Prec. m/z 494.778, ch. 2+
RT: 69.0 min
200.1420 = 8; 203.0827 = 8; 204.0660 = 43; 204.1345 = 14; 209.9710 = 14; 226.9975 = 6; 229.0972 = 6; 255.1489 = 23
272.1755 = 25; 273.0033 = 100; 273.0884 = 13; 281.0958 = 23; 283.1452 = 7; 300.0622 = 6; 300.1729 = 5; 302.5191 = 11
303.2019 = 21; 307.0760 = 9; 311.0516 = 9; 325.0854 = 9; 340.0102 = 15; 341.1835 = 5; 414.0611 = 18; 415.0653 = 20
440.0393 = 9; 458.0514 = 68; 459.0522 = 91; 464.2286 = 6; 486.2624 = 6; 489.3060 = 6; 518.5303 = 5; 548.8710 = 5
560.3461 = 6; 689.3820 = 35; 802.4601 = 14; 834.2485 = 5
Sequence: WLEASVVGK (secure)
Modifications: none
Elemental formula: C46H73N11O13
Explained intensity: 20%
Bonds covered: 6 of 8
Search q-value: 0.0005
Protein: Thrombospondin-3 (THBS3, P49746)
Protein's organism: Homo sapiens
Neutral mass: 987.541 Da
Fragment assignments: y7 689.3820, a2 272.1755, y3 303.2019, y2 204.1345, y8 802.4601, y5 489.3060, y6 560.3461, p-17^2+ 486.2624, b2 300.1729

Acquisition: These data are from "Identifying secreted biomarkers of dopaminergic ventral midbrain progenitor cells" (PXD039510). Sample: Homo sapiens. Sample details: method: label-free LC-MS/MS, Q Exactive HF-X. Digestion of the proteins employed trypsin. Fragmentation by HCD.